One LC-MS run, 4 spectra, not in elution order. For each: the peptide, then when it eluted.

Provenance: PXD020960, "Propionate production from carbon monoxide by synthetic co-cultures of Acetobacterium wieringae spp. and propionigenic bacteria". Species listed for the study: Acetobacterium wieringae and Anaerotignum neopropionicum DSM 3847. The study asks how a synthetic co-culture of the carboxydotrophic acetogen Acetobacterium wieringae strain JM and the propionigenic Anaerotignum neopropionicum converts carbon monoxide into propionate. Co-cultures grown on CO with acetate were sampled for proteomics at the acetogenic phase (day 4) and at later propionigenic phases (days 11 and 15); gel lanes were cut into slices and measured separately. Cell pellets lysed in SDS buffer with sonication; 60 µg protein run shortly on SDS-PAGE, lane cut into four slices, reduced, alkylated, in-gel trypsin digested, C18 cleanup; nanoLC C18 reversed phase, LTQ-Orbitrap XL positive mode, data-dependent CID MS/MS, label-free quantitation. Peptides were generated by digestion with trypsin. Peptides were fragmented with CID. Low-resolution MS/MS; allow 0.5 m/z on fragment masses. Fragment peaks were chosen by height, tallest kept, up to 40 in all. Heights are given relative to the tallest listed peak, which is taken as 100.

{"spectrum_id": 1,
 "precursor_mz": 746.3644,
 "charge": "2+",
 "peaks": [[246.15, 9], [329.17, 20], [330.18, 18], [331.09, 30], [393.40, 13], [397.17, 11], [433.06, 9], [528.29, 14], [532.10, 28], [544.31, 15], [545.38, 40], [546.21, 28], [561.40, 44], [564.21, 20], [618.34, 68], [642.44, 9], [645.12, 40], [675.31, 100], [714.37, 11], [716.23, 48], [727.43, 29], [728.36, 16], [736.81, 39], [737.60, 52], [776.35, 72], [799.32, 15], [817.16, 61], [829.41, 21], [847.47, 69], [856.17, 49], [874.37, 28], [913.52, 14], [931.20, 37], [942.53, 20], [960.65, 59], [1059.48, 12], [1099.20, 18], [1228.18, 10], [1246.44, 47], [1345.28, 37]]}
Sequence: DADMVLATGGPAM(ox)VK (0.99)
Matched peaks:
246.15 → y2
393.40 → y3
433.06 → b4
532.10 → b5
544.31 → y5-NH3
561.40 → y5
618.34 → y6
645.12 → b6
675.31 → y7
716.23 → b7
737.60 → p-H2O^2+
776.35 → y8
799.32 → b8-H2O
817.16 → b8
829.41 → y9-H2O
847.47 → y9
874.37 → b9
913.52 → b10-H2O
931.20 → b10
942.53 → y10-H2O
960.65 → y10
1059.48 → y11
1099.20 → b12
1246.44 → b13
Recorded at 26.5 min

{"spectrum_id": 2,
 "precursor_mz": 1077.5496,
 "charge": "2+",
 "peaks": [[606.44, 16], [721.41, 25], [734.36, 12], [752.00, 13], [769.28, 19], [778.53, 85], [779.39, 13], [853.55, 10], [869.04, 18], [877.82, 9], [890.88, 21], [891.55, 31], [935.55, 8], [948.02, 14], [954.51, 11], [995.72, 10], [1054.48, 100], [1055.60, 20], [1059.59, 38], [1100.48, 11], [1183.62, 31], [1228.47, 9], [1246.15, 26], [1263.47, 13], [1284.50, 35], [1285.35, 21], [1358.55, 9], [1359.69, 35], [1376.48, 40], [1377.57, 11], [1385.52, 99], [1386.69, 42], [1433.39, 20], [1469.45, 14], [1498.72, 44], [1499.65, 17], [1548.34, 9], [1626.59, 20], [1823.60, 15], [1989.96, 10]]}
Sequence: GNLDQQITTEYLGDFQAIK (0.90)
Matched peaks:
606.44 → y5
721.41 → y6
769.28 → b7
778.53 → y7
779.39 → y7 isotope
853.55 → b8-NH3
869.04 → y15-H2O^2+
877.82 → y15^2+
891.55 → y8
935.55 → y16^2+
954.51 → b9-NH3
1054.48 → y9
1055.60 → y9 isotope
1100.48 → b10
1183.62 → y10
1263.47 → b11
1284.50 → y11
1285.35 → y11 isotope
1358.55 → b12-H2O
1376.48 → b12
1377.57 → b12 isotope
1385.52 → y12
1386.69 → y12 isotope
1433.39 → b13
1498.72 → y13
1499.65 → y13 isotope
1626.59 → y14
1823.60 → b16
1989.96 → b18-H2O
Recorded at 44.6 min

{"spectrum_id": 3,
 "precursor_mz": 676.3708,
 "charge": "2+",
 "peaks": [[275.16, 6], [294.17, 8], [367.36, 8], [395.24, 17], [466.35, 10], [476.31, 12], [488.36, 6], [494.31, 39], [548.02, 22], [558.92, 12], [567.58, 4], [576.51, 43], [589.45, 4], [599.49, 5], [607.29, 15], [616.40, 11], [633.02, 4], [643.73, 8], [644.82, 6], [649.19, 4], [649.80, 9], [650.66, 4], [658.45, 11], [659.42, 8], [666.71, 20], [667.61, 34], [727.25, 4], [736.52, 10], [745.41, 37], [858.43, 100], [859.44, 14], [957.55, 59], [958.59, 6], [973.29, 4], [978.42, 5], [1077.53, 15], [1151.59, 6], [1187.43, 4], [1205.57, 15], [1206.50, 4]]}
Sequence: SIGHVIEQNVGAK (0.99)
Matched peaks:
275.16 → y3
367.36 → a4
395.24 → b4
466.35 → a5
476.31 → b5-H2O
488.36 → y5
494.31 → b5
548.02 → y10^2+
558.92 → b11-H2O^2+
576.51 → y11^2+
589.45 → b6-H2O
607.29 → b6
616.40 → y6
633.02 → y12^2+
667.61 → p-H2O^2+
727.25 → y7-H2O
736.52 → b7
745.41 → y7
858.43 → y8
859.44 → y8 isotope
957.55 → y9
958.59 → y9 isotope
978.42 → b9
1077.53 → b10
1151.59 → y11
1205.57 → b12
1206.50 → b12 isotope
Recorded at 20.4 min

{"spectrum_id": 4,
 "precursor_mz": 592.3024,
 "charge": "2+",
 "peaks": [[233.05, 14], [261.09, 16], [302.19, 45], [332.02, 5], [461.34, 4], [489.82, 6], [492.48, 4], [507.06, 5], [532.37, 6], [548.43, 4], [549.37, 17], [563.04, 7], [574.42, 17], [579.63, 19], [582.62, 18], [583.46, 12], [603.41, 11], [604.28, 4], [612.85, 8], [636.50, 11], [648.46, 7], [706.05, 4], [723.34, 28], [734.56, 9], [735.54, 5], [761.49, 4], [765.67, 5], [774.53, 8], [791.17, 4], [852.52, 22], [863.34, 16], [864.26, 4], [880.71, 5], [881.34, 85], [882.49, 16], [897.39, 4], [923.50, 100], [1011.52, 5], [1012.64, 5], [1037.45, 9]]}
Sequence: FLAESGADFVK (0.99)
Matched peaks:
233.05 → a2
261.09 → b2
461.34 → b4
548.43 → b5
579.63 → y5
636.50 → y6
648.46 → a7
723.34 → y7
852.52 → y8
923.50 → y9
1037.45 → b10
Recorded at 29.0 min